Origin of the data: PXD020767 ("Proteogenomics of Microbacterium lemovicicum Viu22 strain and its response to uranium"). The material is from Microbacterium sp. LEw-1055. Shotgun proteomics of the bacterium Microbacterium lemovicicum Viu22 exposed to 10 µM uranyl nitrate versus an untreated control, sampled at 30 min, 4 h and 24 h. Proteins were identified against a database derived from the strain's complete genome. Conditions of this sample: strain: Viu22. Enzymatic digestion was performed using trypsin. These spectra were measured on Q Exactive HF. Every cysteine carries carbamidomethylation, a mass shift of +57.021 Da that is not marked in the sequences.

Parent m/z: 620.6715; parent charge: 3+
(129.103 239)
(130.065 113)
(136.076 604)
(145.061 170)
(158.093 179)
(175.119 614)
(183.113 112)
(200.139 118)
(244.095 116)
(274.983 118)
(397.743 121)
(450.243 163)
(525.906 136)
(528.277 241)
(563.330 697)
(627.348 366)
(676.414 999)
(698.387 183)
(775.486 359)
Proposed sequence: KGDGAVVASGDQVLIQFR [strong, 90%]
Modified residues: none
Monoisotopic mass: 1858.9901 Da
Bond coverage: 8 of 17
Observed mass: 1858.993 Da
Order not shown by the fragments: K1-V6, S9-Q12, Q16-F17
Fragment annotation:
(129.103 239) = unknown
(130.065 113) = unknown
(136.076 604) = unknown
(145.061 170) = internal SG
(158.093 179) = y1-NH3
(175.119 614) = y1
(183.113 112) = unknown
(200.139 118) = unknown
(244.095 116) = internal DQ
(274.983 118) = unknown
(397.743 121) = unknown
(450.243 163) = y3
(525.906 136) = unknown
(528.277 241) = b6
(563.330 697) = y4
(627.348 366) = b7
(676.414 999) = y5
(698.387 183) = b8
(775.486 359) = y6